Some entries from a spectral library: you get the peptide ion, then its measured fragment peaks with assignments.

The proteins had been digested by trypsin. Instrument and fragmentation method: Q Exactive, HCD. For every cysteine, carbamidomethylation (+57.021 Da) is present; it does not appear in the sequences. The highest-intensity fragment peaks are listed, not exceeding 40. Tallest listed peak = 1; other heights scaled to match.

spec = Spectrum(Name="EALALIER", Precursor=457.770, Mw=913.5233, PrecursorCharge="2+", peaks={
    714.448: (0.403, "y6"),
    677.396: 0.085,
    670.434: 0.120,
    601.366: (1.000, "y5"),
    548.357: 0.123,
    530.328: (0.911, "y4"),
    435.271: 0.300,
    417.245: (0.668, "y3"),
    400.218: (0.081, "y3-NH3"),
    367.197: (0.194, "b4-H2O"),
    344.175: 0.078,
    339.202: 0.090,
    322.186: 0.204,
    314.171: (0.075, "b3"),
    304.161: (0.243, "y2"),
    298.212: (0.083, "int LAL"),
    296.159: (0.420, "b3-H2O"),
    287.133: (0.131, "y2-NH3"),
    269.125: 0.080,
    268.165: 0.152,
    251.150: 0.305,
    243.134: (0.095, "int IE"),
    237.090: 0.315,
    223.155: 0.311,
    201.087: (0.396, "b2"),
    199.180: 0.069,
    185.128: (0.210, "int AL"),
    183.076: (0.247, "b2-H2O"),
    177.102: 0.059,
    175.119: (0.586, "y1"),
    173.092: (0.689, "a2"),
    166.053: 0.883,
    157.133: (0.232, "int AL-CO"),
    155.081: 0.198,
    149.027: 0.066,
    147.113: 0.070,
    144.101: 0.123,
    129.102: 0.084,
    120.080: 0.117,
    110.071: 0.334
})
Chance of being right: 0.99

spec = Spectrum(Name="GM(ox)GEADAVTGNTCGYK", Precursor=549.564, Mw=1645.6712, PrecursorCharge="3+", peaks={
    900.387: (0.734, "y8"),
    799.339: (0.630, "y7"),
    782.310: (0.128, "y7-NH3"),
    742.316: (0.289, "y6"),
    648.228: (0.314, "b7"),
    630.213: (0.215, "b7-H2O"),
    628.275: (0.268, "y5"),
    584.229: (0.298, "b7-CH4SO"),
    577.192: (0.171, "b6"),
    566.218: 0.152,
    559.179: (0.190, "b6-H2O"),
    532.291: 0.499,
    531.300: 0.130,
    527.227: (0.326, "y4"),
    515.261: 0.215,
    495.181: 0.134,
    385.218: 0.167,
    375.203: 0.141,
    368.196: 0.145,
    367.197: (0.271, "y3"),
    306.159: 0.175,
    288.202: 0.168,
    271.176: 0.518,
    262.117: 0.648,
    205.064: (0.255, "b2"),
    188.038: 0.187,
    187.144: 0.144,
    187.071: 0.205,
    175.119: 1.000,
    159.076: 0.213,
    158.092: 0.198,
    147.112: (0.256, "y1"),
    141.066: (0.153, "b2-CH4SO"),
    136.076: (0.149, "Imm-Y"),
    130.086: (0.163, "y1-NH3"),
    129.102: (0.250, "y1-H2O"),
    124.039: 0.480,
    120.081: 0.367,
    113.071: 0.129,
    110.071: 0.123
})
Chance of being right: 0.99

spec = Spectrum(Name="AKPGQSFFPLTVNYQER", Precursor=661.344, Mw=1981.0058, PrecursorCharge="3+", peaks={
    1119.572: (0.208, "y9"),
    1108.545: 0.068,
    1102.549: (0.072, "y9-NH3"),
    1101.561: (0.114, "y9-H2O"),
    1022.519: (0.154, "y8"),
    950.473: 0.095,
    909.443: (0.622, "y7"),
    869.339: 0.085,
    863.438: (0.257, "b8"),
    846.425: (0.089, "b8-NH3"),
    808.391: (0.373, "y6"),
    792.396: 0.075,
    764.403: 0.109,
    716.363: (0.092, "b7"),
    709.326: (0.716, "y5"),
    692.297: (0.093, "y5-NH3"),
    664.306: (0.154, "int PGQSFF"),
    595.283: (0.242, "y4"),
    551.290: (0.218, "b6-H2O"),
    517.238: (0.078, "int PGQSF"),
    499.229: 0.070,
    432.219: (0.120, "y3"),
    370.170: (0.086, "int PGQS"),
    318.180: 0.085,
    304.159: (0.082, "y2"),
    294.180: 0.137,
    283.139: (0.282, "int PGQ"),
    228.133: 0.218,
    211.143: (0.095, "int PL"),
    208.360: 0.074,
    201.123: (0.071, "int TV"),
    200.139: (0.190, "b2"),
    187.107: 0.148,
    183.149: (0.190, "int PL-CO"),
    175.119: (0.248, "y1"),
    173.128: (0.163, "int TV-CO"),
    172.108: 0.074,
    136.075: (0.110, "Imm-Y"),
    129.102: 1.000,
    120.081: (0.478, "Imm-F")
})
Chance of being right: 0.99

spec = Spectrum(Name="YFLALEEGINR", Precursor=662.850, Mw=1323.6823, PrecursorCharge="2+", peaks={
    1161.612: 0.050,
    1014.556: (0.536, "y9"),
    927.533: 0.050,
    901.472: (0.695, "y8"),
    830.435: (0.512, "y7"),
    728.443: 0.037,
    717.351: (0.448, "y6"),
    699.342: (0.062, "y6-H2O"),
    588.309: (0.290, "y5"),
    495.258: (0.058, "b4"),
    467.265: (0.031, "a4"),
    459.266: (0.312, "y4"),
    442.241: (0.035, "y4-NH3"),
    424.223: (0.178, "b3"),
    402.244: (0.026, "y3"),
    379.200: 0.038,
    348.189: 0.036,
    332.195: (0.086, "int FLA"),
    311.138: (0.681, "b2"),
    298.210: (0.029, "int LAL"),
    289.160: (0.076, "y2"),
    286.139: 0.044,
    283.143: (1.000, "a2"),
    272.135: (0.058, "y2-NH3"),
    261.159: (0.078, "int FL"),
    255.109: 0.026,
    243.134: (0.035, "int LE"),
    233.165: (0.054, "int FL-CO"),
    233.127: 0.026,
    215.138: (0.033, "int LE-CO"),
    201.123: 0.030,
    185.128: (0.095, "int LA"),
    175.119: (0.136, "y1"),
    159.091: 0.026,
    157.133: (0.064, "int LA-CO"),
    136.075: (0.742, "Imm-Y"),
    129.103: 0.032,
    120.081: (0.332, "Imm-F"),
    119.048: 0.029,
    110.071: 0.031
})
Chance of being right: 0.99